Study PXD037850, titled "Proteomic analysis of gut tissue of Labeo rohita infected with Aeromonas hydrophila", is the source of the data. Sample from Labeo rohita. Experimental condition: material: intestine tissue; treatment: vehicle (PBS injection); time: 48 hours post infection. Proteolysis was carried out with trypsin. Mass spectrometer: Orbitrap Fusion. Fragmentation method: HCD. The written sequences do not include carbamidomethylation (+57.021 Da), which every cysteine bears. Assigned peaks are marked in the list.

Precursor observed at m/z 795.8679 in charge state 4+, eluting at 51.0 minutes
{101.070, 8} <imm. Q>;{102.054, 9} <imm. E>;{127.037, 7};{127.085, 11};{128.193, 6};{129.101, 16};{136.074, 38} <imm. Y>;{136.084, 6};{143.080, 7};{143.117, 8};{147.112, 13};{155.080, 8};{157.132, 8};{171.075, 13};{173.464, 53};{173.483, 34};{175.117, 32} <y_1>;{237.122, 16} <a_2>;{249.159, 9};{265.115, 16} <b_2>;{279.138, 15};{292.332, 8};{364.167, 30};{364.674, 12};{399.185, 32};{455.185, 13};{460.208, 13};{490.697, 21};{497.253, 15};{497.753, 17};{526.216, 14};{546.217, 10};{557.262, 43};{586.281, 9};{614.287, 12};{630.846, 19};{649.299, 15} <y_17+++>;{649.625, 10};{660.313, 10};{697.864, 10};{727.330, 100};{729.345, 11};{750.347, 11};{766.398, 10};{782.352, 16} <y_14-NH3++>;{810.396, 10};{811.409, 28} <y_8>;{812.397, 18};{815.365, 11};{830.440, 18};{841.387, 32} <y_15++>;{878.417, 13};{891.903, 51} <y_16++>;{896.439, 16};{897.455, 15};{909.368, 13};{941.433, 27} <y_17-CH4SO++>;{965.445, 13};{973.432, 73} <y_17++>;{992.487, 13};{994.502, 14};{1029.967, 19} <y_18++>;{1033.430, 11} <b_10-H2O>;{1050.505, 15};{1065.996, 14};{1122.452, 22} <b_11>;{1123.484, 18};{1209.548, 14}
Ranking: {"YTSQDEQGAAAIYTTQM(ox)DEHLGGSAVQHR": "90%"}
Modified residues: oxidation on M17
Formula: C132H202N40O50S
Matched intensity: 32%
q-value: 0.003
Observed mass: 3179.442 Da
Stretches of unproven order: Y1-T2, S3-A11, T15-L21, G22-H28